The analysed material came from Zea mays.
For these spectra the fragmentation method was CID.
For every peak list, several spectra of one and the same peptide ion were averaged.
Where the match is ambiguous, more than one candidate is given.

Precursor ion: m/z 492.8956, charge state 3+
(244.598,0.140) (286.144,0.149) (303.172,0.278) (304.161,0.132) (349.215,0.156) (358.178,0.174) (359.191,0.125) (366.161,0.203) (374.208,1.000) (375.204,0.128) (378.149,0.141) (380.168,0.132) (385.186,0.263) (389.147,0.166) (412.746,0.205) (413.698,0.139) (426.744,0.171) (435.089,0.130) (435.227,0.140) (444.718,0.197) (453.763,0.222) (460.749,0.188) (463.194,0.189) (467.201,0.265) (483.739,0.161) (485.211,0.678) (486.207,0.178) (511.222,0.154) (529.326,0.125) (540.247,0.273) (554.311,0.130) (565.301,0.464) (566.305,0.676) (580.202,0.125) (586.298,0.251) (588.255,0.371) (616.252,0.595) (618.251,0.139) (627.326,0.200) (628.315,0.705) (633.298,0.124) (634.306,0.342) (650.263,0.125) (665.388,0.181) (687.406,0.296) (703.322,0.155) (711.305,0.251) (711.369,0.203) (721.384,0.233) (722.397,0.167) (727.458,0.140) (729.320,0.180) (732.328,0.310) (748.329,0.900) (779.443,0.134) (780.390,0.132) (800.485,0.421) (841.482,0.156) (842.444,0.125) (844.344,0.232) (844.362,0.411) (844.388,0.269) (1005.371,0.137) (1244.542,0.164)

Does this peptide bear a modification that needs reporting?
Yes. Modification list: carbamidomethylation on C8.

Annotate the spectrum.
303.172 y(2)+, 374.208 y(3)+, 633.298 y(5)+, 748.329 y(6)+, 540.247 y(9)++, 485.211 b(4)+, 616.252 b(5)+, 729.320 b(6)+, 844.362 b(7)+, 286.144 y(2)-NH3+, 366.161 y(6)-NH3++, 844.388 y(7)-NH3+, 380.168 b(3)-H2O+, 467.201 b(4)-H2O+, 711.305 b(6)-H2O+, 588.255 a(5)+, 389.147 int(LDC(cam)), 486.207 b(4)+ isotope

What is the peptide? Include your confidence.
HPYSMLDC(cam)VAQR (near certain)